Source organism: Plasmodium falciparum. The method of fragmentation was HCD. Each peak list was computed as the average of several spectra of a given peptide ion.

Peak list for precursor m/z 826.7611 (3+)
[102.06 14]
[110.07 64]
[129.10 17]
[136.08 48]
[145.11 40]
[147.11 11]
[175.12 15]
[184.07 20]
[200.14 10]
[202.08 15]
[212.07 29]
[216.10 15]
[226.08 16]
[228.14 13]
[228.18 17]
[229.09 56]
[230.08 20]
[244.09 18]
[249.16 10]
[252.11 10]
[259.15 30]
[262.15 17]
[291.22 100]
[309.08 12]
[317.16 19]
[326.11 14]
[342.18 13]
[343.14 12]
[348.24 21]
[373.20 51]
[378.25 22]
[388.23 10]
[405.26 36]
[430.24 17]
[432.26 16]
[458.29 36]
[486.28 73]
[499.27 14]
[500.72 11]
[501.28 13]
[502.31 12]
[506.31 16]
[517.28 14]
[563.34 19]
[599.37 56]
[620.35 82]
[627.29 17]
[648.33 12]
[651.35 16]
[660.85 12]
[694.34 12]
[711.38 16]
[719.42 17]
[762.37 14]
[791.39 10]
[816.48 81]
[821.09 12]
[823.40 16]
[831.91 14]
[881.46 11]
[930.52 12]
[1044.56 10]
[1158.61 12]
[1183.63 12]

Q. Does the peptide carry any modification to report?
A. Yes: an iTRAQ 4-plex tag on the N-terminus and an iTRAQ 4-plex tag on K20.

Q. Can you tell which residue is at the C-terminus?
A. The residue is lysine (K).

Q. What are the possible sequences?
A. (+144.10)-NNILLNNNEHNNNPVGGTNK(+144.10) (prob. 0.99)

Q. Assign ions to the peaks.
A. y1 291.22; y2 405.26; y3 506.31; y4 563.34; y5 620.35; y6 719.42; y7 816.48; y8 930.52; y9 1044.56; y10 1158.61; b1 259.15; b2 373.20; b3 486.28; b4 599.37; b9 1183.63; b10^2+ 660.85; b13^2+ 831.91; y2-NH3 388.23; b13-NH3^2+ 823.40; a3 458.29; prec-NH3^3+ 821.09; NI-CO internal 200.14; TN internal 216.10; NE-H2O internal 226.08; NI internal 228.14; NN internal 229.09; NE internal 244.09; HN internal 252.11; LNN internal 342.18; NNN internal 343.14; imm. E 102.06; imm. H 110.07; tag ion 145.11